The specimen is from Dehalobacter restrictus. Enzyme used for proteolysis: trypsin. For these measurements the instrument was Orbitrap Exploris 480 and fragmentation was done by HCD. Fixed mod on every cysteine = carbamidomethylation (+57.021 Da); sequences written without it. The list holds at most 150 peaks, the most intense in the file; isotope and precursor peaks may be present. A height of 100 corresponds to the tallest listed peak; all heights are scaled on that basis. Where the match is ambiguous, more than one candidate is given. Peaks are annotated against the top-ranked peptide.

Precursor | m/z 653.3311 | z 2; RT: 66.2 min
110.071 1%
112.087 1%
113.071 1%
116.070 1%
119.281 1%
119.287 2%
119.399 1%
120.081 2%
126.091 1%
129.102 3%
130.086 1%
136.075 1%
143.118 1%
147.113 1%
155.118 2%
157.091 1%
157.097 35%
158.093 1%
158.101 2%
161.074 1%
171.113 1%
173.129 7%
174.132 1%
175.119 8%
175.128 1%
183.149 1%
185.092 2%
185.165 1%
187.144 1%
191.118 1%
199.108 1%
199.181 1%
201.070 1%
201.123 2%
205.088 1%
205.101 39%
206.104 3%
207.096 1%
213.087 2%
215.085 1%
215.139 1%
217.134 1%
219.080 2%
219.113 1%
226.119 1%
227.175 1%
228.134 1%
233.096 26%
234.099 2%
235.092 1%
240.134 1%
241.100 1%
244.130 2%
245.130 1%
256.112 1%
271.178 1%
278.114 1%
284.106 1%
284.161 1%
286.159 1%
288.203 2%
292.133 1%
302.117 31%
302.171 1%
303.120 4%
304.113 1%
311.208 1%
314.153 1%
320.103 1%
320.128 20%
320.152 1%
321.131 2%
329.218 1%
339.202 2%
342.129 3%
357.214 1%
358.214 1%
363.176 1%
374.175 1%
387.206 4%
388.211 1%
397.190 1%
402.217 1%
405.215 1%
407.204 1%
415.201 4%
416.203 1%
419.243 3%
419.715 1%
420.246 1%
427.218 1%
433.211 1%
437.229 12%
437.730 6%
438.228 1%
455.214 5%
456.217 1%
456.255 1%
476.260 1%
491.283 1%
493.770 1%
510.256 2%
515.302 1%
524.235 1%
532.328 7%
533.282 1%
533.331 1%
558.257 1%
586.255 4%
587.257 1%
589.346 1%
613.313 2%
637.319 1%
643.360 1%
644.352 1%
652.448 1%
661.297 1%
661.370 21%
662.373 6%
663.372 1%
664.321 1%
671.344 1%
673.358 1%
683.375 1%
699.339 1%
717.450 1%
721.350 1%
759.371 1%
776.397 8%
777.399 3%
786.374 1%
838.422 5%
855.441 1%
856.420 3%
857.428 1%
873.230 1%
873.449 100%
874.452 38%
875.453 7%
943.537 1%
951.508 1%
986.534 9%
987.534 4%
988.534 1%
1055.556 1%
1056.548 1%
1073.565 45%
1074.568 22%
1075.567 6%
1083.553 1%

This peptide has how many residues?
11 amino acid residues.

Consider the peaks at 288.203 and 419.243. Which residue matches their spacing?
The distance between the peaks is 131.040, which fits the residue mass of methionine (M), 131.040.

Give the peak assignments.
[(112.087, "imm R-NH3"), (158.093, "y1-NH3"), (173.129, "internal-SL-CO"), (174.132, "internal-SL-CO iso1"), (175.119, "y1"), (185.092, "internal-PD-CO"), (201.070, "internal-MS-H2O"), (201.123, "internal-SL"), (205.101, "a2"), (206.104, "a2 iso1"), (213.087, "internal-PD"), (215.085, "b2-H2O"), (219.080, "internal-MS"), (233.096, "b2"), (234.099, "b2 iso1"), (245.130, "internal-LM"), (271.178, "y2-NH3"), (288.203, "y2"), (292.133, "a3"), (302.117, "b3-H2O"), (303.120, "b3-H2O iso1"), (320.128, "b3"), (321.131, "b3 iso1"), (342.129, "internal-PDE"), (358.214, "internal-LMI"), (374.175, "internal-ELM"), (402.217, "y3-NH3"), (405.215, "a4"), (415.201, "b4-H2O"), (416.203, "b4-H2O iso1"), (419.243, "y3"), (420.246, "y3 iso1"), (433.211, "b4"), (437.229, "y7^2"), (437.730, "y7^2 iso1"), (438.228, "y7^2 iso2"), (455.214, "internal-LPDE"), (456.217, "internal-LPDE iso1"), (493.770, "y8^2"), (515.302, "y4-NH3"), (532.328, "y4"), (533.331, "y4 iso1"), (586.255, "internal-PDELM"), (587.257, "internal-PDELM iso1"), (643.360, "y5-H2O"), (661.370, "y5"), (662.373, "y5 iso1"), (663.372, "y5 iso2"), (699.339, "internal-PDELMI"), (759.371, "y6-NH3"), (776.397, "y6"), (777.399, "y6 iso1"), (855.441, "y7-H2O"), (856.420, "y7-NH3"), (857.428, "y7-NH3 iso1"), (873.449, "y7"), (874.452, "y7 iso1"), (875.453, "y7 iso2"), (986.534, "y8"), (987.534, "y8 iso1"), (988.534, "y8 iso2"), (1055.556, "y9-H2O"), (1073.565, "y9"), (1074.568, "y9 iso1"), (1075.567, "y9 iso2")]

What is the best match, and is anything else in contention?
{"TMSLPDELMIR": "99%"}

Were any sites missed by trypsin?
Count: 0.

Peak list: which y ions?
y1, y2, y3, y4, y5, y6, y7, y8 and y9.

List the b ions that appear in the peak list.
b2, b3 and b4.